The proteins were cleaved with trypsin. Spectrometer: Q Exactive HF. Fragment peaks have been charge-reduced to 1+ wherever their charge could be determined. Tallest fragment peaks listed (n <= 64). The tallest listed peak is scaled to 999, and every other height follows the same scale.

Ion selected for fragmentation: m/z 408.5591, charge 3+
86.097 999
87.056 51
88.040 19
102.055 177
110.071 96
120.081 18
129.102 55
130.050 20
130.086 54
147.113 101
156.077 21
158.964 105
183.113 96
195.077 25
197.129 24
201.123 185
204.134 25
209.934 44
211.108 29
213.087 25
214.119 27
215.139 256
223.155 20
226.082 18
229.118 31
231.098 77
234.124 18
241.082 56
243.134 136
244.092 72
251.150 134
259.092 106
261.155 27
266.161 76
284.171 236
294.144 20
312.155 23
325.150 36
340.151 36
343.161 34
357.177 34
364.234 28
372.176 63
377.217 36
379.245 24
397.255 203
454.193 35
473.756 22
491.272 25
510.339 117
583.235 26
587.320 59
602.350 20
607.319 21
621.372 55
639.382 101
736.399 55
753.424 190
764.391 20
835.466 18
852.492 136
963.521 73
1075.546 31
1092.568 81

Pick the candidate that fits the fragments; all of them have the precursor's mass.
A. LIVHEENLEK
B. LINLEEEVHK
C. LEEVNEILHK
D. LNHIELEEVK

C, LEEVNEILHK.

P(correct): 99%
Labelled peaks: 147.113: y1 +K; 284.171: y2 +H; 397.255: y3 +L; 510.339: y4 +I; 639.382: y5 +E; 753.424: y6 +N; 377.217: y6 2+; 852.492: y7 +V; 491.272: y8 2+ +E; 243.134: b2 +LE; 372.176: b3 +E; 129.102: y1-H2O; 130.086: y1-NH3; 266.161: y2-H2O; 379.245: y3-H2O; 621.372: y5-H2O; 736.399: y6-NH3; 835.466: y7-NH3; 963.521: y8-H2O; 1092.568: y9-H2O; 215.139: a2; 201.123: int EV-CO; 211.108: int EV-H2O; 214.119: int VN; 223.155: int LH-CO; 226.082: int NE-H2O; 229.118: int EV; 231.098: int EE-CO; 241.082: int EE-H2O; 244.092: int NE; 251.150: int LH; 259.092: int EE; 325.150: int EVN-H2O; 343.161: int EVN; 357.177: int NEI; 364.234: int ILH; 86.097: L/I immonium; 87.056: N immonium; 102.055: E immonium; 110.071: H immonium